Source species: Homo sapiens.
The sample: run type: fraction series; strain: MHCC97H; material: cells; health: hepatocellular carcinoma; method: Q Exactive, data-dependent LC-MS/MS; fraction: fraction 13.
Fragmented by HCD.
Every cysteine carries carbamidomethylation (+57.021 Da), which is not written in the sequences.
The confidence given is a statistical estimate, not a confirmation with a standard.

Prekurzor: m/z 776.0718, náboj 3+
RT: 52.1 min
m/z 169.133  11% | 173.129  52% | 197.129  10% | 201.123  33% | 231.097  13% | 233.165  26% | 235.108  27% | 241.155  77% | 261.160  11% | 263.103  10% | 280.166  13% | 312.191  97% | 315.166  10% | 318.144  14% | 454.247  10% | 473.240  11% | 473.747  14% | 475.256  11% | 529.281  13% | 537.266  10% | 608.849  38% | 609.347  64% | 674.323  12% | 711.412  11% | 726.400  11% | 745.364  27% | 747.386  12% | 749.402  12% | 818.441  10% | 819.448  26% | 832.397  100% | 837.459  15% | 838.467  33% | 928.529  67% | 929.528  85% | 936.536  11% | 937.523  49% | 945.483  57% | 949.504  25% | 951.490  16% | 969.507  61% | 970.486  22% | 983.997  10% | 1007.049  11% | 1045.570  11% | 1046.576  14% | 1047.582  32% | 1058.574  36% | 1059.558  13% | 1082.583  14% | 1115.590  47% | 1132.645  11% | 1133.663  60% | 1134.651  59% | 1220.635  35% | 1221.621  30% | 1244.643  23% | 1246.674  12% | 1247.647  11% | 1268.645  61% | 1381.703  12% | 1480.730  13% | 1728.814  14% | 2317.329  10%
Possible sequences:
* FIVHTIEEIEGLISAHDQFK	99%
Calculated monoisotopic mass: 2325.2005 Da
Matched intensity: 30%
From protein: Alpha-actinin-4 (ACTN4, O43707)
Protein's organism: Homo sapiens
Neutral mass: 2325.194 Da
Residues whose order the peaks leave open: F1-I2, H4-I6, D17-K20
Ions assigned:
m/z 169.133  11% ? | 173.129  52% ? | 197.129  10% ? | 201.123  33% ? | 231.097  13% ? | 233.165  26% a2+ | 235.108  27% ? | 241.155  77% ? | 261.160  11% b2+ | 263.103  10% ? | 280.166  13% ? | 312.191  97% ? | 315.166  10% ? | 318.144  14% ? | 454.247  10% ? | 473.240  11% y8++ | 473.747  14% ? | 475.256  11% ? | 529.281  13% ? | 537.266  10% y4+ | 608.849  38% ? | 609.347  64% ? | 674.323  12% y5+ | 711.412  11% b6+ | 726.400  11% ? | 745.364  27% y6+ | 747.386  12% ? | 749.402  12% ? | 818.441  10% ? | 819.448  26% ? | 832.397  100% y7+ | 837.459  15% ? | 838.467  33% ? | 928.529  67% ? | 929.528  85% ? | 936.536  11% ? | 937.523  49% ? | 945.483  57% y8+ | 949.504  25% ? | 951.490  16% b8-H2O+ | 969.507  61% b8+ | 970.486  22% ? | 983.997  10% y17++ | 1007.049  11% ? | 1045.570  11% ? | 1046.576  14% ? | 1047.582  32% ? | 1058.574  36% y9+ | 1059.558  13% ? | 1082.583  14% b9+ | 1115.590  47% y10+ | 1132.645  11% ? | 1133.663  60% ? | 1134.651  59% ? | 1220.635  35% ? | 1221.621  30% ? | 1244.643  23% y11+ | 1246.674  12% ? | 1247.647  11% ? | 1268.645  61% b11+ | 1381.703  12% ? | 1480.730  13% ? | 1728.814  14% ? | 2317.329  10% ?